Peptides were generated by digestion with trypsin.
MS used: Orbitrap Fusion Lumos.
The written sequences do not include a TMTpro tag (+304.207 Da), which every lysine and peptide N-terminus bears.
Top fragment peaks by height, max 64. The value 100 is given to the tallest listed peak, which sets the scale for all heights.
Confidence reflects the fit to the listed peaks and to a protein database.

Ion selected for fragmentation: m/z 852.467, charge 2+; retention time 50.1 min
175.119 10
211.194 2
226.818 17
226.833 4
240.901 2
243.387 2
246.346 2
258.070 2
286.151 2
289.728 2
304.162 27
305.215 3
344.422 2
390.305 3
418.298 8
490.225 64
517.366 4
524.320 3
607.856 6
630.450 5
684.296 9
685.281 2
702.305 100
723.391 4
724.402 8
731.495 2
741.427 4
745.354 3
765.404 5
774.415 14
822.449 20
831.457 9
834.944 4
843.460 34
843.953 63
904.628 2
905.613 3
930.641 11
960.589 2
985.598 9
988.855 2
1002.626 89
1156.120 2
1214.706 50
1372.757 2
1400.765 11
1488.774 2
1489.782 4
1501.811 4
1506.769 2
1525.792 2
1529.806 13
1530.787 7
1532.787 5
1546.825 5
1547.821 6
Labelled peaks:
y1: 175.119
y2: 304.162
y4: 490.225
y6: 702.305
b1: 418.298
b2: 517.366
b3: 630.450
b4: 731.495
b6: 1002.626
b8: 1214.706
b8++: 607.856
b10: 1400.765
b11: 1529.806
b11++: 765.404
y2-H2O: 286.151
y6-H2O: 684.296
y6-NH3: 685.281
b6-NH3: 985.598
a1: 390.305
a11: 1501.811
precursor-H2O++: 843.460
precursor-NH3++: 843.953
intact tag: 305.215
Possible identities:
1. IVLTRDPDGEER: high
Modified residues: only the fixed ones
Molecular formula: C66[13C]7H123N19[15N]2O25
Calculated mass: 1702.9175 Da
Share of listed intensity explained: 77%
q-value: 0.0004
Precursor neutral mass: 1702.919 Da